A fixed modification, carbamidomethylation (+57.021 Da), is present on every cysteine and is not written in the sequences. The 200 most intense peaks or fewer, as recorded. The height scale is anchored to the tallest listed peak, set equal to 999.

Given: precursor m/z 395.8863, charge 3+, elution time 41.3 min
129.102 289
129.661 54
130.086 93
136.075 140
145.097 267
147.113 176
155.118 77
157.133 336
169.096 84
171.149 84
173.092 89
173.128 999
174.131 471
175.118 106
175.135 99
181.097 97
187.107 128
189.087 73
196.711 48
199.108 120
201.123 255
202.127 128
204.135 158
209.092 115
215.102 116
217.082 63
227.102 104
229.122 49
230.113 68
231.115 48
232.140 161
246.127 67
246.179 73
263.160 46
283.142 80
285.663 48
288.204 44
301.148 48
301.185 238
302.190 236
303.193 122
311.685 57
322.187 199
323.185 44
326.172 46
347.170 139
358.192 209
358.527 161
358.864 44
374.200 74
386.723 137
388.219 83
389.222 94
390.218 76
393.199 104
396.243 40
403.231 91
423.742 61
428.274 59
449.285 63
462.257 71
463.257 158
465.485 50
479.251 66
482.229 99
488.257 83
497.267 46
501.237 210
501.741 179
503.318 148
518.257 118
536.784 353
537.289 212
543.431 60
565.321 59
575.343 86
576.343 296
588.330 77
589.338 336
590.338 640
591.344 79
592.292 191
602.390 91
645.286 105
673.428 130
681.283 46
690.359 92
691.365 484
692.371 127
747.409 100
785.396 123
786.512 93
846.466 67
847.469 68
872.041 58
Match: LPEVTKDVER (confidence 0.90)
Modified residues: none; Formula: C51H88N14O18; Mass error: -2.6 ppm; Intensity explained: 16%; Bond coverage: 7 of 9; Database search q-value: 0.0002; Precursor neutral mass: 1184.637 Da
Fragment matches: 175.118 y1, 403.231 y3, 518.257 y4, 747.409 y6, 374.200 y6^2, 846.466 y7, 423.742 y7^2, 488.257 y8^2, 536.784 y9^2, 358.192 y9^3, 501.237 y4-NH3, 479.251 y8-H2O^2, 497.267 b9-H2O^2, 390.218 p-NH3^3, 358.527 y9^3+i, 358.864 y9^3+2i, 537.289 y9^2+i, 847.469 y7+i

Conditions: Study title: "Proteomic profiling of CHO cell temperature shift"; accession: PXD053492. Origin (species): Cricetulus griseus. The peptides result from digestion with trypsin. Tandem mass spectra were obtained on Orbitrap Eclipse by means of HCD fragmentation.